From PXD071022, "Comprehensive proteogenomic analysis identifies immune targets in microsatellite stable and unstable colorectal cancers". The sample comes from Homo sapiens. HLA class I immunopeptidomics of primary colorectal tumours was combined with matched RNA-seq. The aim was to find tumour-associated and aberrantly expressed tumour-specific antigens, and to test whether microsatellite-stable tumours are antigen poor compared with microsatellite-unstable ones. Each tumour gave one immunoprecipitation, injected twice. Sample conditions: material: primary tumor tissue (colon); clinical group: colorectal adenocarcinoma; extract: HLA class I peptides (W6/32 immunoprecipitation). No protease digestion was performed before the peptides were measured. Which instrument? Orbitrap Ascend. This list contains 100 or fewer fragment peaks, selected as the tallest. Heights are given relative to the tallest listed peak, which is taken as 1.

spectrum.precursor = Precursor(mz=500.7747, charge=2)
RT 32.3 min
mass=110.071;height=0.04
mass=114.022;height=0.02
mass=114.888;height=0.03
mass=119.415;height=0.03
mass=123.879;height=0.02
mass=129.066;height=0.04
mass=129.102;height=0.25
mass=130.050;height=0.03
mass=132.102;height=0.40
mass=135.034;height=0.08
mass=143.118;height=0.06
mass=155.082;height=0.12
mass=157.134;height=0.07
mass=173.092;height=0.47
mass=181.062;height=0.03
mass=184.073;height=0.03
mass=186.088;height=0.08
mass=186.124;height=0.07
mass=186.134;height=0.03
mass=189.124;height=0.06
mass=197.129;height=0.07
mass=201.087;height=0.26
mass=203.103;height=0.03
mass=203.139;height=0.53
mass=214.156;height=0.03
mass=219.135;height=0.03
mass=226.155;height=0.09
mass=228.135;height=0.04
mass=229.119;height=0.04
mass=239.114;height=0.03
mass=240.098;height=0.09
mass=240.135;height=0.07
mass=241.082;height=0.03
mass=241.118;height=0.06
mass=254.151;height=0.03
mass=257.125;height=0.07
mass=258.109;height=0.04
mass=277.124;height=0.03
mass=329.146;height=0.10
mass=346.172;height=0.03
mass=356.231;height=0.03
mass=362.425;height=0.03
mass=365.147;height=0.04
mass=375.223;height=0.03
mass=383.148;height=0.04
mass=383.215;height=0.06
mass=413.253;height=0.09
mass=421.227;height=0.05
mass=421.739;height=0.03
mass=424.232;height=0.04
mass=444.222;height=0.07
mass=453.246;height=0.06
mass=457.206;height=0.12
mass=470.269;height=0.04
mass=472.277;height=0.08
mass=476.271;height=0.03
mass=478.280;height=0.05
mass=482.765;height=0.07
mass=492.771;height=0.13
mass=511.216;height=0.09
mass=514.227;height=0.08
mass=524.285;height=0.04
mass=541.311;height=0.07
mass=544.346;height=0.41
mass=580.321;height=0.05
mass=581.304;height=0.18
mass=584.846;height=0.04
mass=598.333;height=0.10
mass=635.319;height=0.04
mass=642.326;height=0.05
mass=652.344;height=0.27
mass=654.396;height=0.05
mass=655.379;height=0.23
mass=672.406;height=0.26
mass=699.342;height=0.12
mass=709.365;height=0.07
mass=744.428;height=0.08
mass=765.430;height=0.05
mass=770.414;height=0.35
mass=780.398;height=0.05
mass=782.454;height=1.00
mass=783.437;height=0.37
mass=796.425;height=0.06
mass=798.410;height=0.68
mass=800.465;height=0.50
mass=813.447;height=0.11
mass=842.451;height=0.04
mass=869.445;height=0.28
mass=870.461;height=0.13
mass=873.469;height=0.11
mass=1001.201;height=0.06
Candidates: {"AEQQGKGVAL": "99%"}
Mods: none | Chemical formula: C42H73N13O15 | Precursor mass error: -0.1 ppm | Bonds covered: 8 of 9 | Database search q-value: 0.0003 | Protein match: Eukaryotic translation initiation factor 4 gamma 1 (EIF4G1, Q04637) | Protein positions: 1570-1579
Peak annotations:
132.102,y1+
173.092,a2+
186.088,internal-QG
186.124,internal-GK
201.087,b2+
203.139,y2+
228.135,internal-GVA
240.098,internal-EQ-H2O
257.125,internal-QQ
258.109,internal-EQ
329.146,b3+
356.231,internal-KGVA
457.206,b4+
514.227,b5+
544.346,y6+
642.326,b6+
655.379,y7-NH3+
672.406,y7+
699.342,b7+
770.414,a8+
780.398,b8-H2O+
783.437,y8-NH3+
798.410,b8+
800.465,y8+
869.445,b9+